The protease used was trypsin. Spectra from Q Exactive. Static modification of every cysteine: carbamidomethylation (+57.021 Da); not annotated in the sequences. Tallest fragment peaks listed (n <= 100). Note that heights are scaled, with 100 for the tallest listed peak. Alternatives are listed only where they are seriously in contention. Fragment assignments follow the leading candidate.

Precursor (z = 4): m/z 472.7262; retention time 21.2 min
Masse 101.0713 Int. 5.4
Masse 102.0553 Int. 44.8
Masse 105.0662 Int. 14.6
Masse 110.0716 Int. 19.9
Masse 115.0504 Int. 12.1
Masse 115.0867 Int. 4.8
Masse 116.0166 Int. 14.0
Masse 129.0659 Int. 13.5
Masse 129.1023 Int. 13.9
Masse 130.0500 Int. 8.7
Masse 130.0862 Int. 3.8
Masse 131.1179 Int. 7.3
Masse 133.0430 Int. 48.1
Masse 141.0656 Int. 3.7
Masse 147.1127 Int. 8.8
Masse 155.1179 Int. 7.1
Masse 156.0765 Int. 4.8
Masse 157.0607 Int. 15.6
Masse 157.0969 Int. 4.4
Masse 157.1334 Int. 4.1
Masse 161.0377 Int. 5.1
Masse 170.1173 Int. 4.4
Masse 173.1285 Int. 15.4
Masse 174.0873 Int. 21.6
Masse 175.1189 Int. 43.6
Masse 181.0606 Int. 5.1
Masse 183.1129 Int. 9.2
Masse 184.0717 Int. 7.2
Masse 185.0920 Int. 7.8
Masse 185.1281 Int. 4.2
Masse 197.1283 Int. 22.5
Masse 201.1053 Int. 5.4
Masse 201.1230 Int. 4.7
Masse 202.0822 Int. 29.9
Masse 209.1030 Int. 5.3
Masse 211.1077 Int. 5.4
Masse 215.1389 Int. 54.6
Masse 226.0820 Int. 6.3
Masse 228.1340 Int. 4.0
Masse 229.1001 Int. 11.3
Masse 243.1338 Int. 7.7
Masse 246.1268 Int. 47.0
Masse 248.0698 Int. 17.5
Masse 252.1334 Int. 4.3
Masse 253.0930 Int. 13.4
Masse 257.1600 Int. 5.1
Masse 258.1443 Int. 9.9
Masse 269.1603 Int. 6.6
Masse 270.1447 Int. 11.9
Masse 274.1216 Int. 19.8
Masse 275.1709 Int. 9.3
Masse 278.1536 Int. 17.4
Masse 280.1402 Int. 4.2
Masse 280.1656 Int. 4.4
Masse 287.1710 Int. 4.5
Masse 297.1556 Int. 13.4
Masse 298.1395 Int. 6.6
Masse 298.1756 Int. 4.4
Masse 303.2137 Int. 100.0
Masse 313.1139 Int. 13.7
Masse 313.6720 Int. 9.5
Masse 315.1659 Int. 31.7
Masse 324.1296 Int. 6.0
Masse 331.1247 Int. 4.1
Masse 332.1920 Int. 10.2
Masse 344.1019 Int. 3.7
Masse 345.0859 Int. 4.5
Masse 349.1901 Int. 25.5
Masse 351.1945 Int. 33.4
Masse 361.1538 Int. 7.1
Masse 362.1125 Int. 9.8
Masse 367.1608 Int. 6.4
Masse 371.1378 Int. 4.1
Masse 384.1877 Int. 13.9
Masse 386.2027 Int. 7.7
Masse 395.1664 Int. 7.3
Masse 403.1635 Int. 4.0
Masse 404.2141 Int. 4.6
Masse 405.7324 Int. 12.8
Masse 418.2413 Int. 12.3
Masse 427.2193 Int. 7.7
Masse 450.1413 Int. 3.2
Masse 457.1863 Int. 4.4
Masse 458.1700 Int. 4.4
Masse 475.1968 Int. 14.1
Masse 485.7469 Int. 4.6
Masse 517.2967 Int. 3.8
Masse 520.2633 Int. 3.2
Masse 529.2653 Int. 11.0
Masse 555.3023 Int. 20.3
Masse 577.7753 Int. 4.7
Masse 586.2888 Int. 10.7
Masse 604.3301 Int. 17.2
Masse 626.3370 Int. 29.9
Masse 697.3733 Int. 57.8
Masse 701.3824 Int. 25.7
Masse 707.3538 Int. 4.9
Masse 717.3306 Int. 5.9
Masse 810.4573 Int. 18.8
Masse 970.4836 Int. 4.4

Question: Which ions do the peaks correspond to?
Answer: 175.1189 [y_1 +R], 303.2137 [y_2 +K], 418.2413 [y_3 +D], 555.3023 [y_4 +H], 278.1536 [y_4^2+], 626.3370 [y_5 +A], 313.6720 [y_5^2+], 697.3733 [y_6 +A], 349.1901 [y_6^2+], 810.4573 [y_7 +I], 405.7324 [y_7^2+], 970.4836 [y_8 +C], 485.7469 [y_8^2+], 529.2653 [y_9^2+ +S], 586.2888 [y_10^2+ +N], 707.3538 [y_12^2+ +IE], 202.0822 [b_2 +NS], 315.1659 [b_3 +L], 475.1968 [b_4 +C], 717.3306 [b_6 +IE], 520.2633 [y_9-H2O^2+], 577.7753 [y_10-NH3^2+], 184.0717 [b_2-H2O], 297.1556 [b_3-H2O], 298.1395 [b_3-NH3], 457.1863 [b_4-H2O], 458.1700 [b_4-NH3], 174.0873 [a_2], 287.1710 [a_3], 157.1334 [internal IA-CO], 173.1285 [internal SL-CO], 183.1129 [internal SL-H2O], 185.1281 [internal IA], 201.1230 [internal SL], 209.1030 [internal AH], 215.1389 [internal IE-CO], 243.1338 [internal IE], 246.1268 [internal LC-CO], 248.0698 [internal SC], 253.0930 [internal HD], 274.1216 [internal LC], 280.1402 [internal AAH], 313.1139 [internal ENS-H2O], 324.1296 [internal AHD], 331.1247 [internal ENS], 344.1019 [internal NSC-H2O], 361.1538 [internal SLC], 362.1125 [internal NSC], 395.1664 [internal AAHD], 403.1635 [internal CIE], 102.0553 [imm E], 110.0716 [imm H], 133.0430 [imm C(cam)]

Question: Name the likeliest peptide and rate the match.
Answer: NSLCIENSCIAAHDKR [very high, 99%]

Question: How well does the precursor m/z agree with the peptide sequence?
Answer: The calculated m/z equals 472.7255; accordingly, the error equals +1.6 ppm.